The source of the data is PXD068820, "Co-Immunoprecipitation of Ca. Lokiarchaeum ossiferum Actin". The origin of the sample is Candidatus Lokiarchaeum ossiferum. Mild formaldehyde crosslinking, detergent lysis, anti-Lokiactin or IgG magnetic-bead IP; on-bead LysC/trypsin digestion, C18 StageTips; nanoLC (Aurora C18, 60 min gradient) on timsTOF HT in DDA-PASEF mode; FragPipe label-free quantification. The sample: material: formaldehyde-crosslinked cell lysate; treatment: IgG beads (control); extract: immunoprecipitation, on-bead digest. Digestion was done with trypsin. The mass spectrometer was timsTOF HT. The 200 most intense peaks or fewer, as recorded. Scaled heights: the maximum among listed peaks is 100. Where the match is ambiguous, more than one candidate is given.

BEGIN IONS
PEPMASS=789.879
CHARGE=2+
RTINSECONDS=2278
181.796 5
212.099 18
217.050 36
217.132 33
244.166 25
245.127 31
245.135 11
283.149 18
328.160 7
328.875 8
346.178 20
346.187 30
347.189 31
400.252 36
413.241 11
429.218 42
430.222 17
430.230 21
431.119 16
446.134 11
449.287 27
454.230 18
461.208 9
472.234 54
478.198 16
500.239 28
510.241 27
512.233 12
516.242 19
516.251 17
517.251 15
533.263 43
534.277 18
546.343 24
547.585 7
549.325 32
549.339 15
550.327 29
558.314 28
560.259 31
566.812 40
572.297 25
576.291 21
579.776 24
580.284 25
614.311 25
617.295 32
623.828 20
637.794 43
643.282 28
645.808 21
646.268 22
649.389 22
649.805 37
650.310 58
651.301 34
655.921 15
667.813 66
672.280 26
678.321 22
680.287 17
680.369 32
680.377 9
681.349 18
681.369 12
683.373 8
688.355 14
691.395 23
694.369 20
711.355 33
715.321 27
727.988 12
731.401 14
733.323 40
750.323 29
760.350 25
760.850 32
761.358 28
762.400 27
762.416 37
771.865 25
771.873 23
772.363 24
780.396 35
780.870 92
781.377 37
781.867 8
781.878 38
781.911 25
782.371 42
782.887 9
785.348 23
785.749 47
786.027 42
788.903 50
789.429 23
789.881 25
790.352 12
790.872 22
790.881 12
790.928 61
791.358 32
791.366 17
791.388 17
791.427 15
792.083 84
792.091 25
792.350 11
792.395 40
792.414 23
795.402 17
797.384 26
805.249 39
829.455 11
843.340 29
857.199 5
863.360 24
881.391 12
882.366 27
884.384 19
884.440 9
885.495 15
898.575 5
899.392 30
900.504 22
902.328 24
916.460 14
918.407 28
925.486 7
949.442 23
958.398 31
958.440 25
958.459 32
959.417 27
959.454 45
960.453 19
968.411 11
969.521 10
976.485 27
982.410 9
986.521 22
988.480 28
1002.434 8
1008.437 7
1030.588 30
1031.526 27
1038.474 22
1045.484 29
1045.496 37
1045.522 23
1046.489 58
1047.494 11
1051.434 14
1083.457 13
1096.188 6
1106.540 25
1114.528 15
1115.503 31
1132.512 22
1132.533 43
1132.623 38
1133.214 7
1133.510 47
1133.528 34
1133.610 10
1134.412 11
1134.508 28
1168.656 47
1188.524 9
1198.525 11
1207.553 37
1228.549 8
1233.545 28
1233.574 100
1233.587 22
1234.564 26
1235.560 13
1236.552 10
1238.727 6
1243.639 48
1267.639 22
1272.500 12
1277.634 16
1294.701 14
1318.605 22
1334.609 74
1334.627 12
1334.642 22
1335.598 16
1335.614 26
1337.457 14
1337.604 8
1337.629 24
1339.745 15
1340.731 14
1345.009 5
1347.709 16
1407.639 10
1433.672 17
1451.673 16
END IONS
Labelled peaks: 245.127 (b2); 346.178 (b3); 429.218 (b4-18); 430.222 (b4-18+i); 461.208 (int DMTL); 516.251 (b5-18); 549.325 (y5); 617.295 (y11(2+)); 667.813 (y12(2+)); 680.369 (y6); 681.369 (y6+i); 733.323 (y13(2+)); 780.870 (parent-18(2+)); 781.377 (parent-18(2+)+i); 781.878 (parent-18(2+)+2i); 795.402 (y7); 899.392 (b8); 958.459 (y8); 1045.484 (y9); 1114.528 (y10-18); 1115.503 (y10-17); 1132.512 (y10); 1233.574 (y11); 1334.609 (y12)
Proposed sequence: IMTTSSYDMTLTSK (very strong, 99%)
Modifications: none
Matched intensity: 18%
Backbone bonds with an ion: 9 of 13
Protein's organism: Candidatus Lokiarchaeum